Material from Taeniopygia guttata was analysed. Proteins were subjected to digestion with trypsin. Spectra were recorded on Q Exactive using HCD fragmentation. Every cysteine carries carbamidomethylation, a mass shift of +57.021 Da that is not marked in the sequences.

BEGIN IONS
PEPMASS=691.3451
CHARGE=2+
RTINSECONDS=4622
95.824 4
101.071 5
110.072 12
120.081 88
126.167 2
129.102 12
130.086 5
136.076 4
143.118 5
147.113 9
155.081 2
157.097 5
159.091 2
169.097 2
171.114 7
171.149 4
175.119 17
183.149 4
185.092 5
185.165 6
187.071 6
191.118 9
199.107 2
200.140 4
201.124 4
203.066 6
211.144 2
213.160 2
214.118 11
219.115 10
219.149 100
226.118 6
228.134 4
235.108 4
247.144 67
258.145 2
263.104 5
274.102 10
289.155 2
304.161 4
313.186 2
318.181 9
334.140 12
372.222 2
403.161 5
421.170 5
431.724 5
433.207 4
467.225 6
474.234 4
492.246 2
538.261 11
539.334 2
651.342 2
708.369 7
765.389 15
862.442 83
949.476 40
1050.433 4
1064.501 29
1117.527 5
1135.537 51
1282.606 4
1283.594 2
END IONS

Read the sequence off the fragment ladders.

The precursor, m/z 691.3451 with charge state 2+, has neutral mass 1380.676 Da.

From the C-terminus, the y series, with water plus one proton (19.018) as its origin:
y1 175.119: +156.101 = R
y2 304.161: +129.042 = E
y3 467.225: +163.064 = Y
y4 538.261: +71.036 = A
y5 651.342: +113.081 = L/I
y6 708.369: +57.027 = G
y7 765.389: +57.020 = G
y8 862.442: +97.053 = P
y9 949.476: +87.034 = S
y10 1064.501: +115.025 = D
y11 1135.537: +71.036 = A
y12 1282.606: +147.069 = F
What remains between the final y ion and the whole peptide (MH+)? 99.08 = V

Stepping through the b ions from the N-terminus, beginning from a proton (1.007):
b2 247.144: +246.137 = possibly F + V (order not shown)
b3 318.181: +71.037 = A
b4 433.207: +115.026 = D

Peptide matched to the spectrum: VFADSPGGIAYER, computed mass 1380.667 Da. The mass differences alone cannot distinguish L from I.

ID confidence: confident, 99%
Assigned peaks: immonium F 120.08, immonium Y 136.08, internal-GI-CO 143.12, internal-PG 155.08, internal-SP-CO 157.10, internal-GI 171.11, y1 175.12, internal-SP 185.09, internal-AD 187.07, internal-FA-CO 191.12, internal-DS 203.07, internal-FA 219.12, a2 219.15, internal-GGI 228.13, internal-AY 235.11, b2 247.14, internal-ADS 274.10, y2 304.16, b3 318.18, internal-FAD 334.14, internal-FADS 421.17, y8 2+ 431.72, b4 433.21, y3 467.23, y4 538.26, y5 651.34, y6 708.37, y7 765.39, y8 862.44, y9 949.48, y10 1064.50, y11-H2O 1117.53, y11 1135.54, y12 1282.61